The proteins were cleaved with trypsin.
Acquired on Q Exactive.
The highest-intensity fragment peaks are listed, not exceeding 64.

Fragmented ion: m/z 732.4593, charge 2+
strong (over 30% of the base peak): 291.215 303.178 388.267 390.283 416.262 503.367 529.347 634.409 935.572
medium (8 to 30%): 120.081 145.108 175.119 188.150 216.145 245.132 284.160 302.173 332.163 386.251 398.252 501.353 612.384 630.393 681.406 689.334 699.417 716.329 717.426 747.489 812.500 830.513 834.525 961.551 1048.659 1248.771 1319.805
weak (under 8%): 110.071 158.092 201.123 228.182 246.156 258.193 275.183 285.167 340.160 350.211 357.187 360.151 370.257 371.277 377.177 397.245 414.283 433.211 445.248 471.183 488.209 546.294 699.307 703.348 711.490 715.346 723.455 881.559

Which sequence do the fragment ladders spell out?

In neutral form, the 2+ precursor at m/z 732.4593 has a mass of 1462.904 Da.

y ladder, starting at 19.018 for water plus a proton, read from the C-terminus:
y1 291.215: +272.197 = K(+144.10)
y2 390.283: +99.068 = V
y3 503.367: +113.084 = L/I
y4 634.409: +131.042 = M
y5 747.489: +113.080 = L/I
y6 834.525: +87.036 = S
y7 935.572: +101.047 = T
y8 1048.659: +113.087 = L/I
y10 1248.771: +200.112 = a gap that may be L/I + S, or T + V (this step gives no order)
Gap between the last y ion and the whole peptide (MH+): 215.14 = A with the terminal +144.10

For the b series, read from the N-terminus and start from a proton (1.007):
b1 216.145: +215.138 = A with the terminal +144.10
b2 303.178: +87.033 = S
b3 416.262: +113.084 = L/I
b4 529.347: +113.085 = L/I
b5 630.393: +101.046 = T
b6 717.426: +87.033 = S
b7 830.513: +113.087 = L/I
b8 961.551: +131.038 = M
Last b -> MH+ - H2O (whole peptide): 484.35 = an unresolved gap

For the matched peptide, [+144.1021]-ASLLTSLMLVK[+144.1021], the calculated mass is 1462.904 Da. The masses do not tell L from I, so that choice is not read from the ladders.

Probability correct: 99%
Peaks accounted for: 145.108 tag ion; 188.150 a1; 201.123 SL internal; 216.145 b1; 245.132 LM internal; 275.183 a2; 284.160 LTS-H2O internal; 285.167 b2-H2O; 291.215 y1; 302.173 LTS internal; 303.178 b2; 332.163 SLM internal; 388.267 a3; 390.283 y2; 398.252 b3-H2O; 416.262 b3; 433.211 TSLM internal; 445.248 SLML internal; 501.353 a4; 503.367 y3; 529.347 b4; 612.384 b5-H2O; 630.393 b5; 634.409 y4; 699.417 b6-H2O; 717.426 b6; 723.455 precursor-H2O^2+; 747.489 y5; 812.500 b7-H2O; 830.513 b7; 834.525 y6; 935.572 y7; 961.551 b8; 1048.659 y8; 1248.771 y10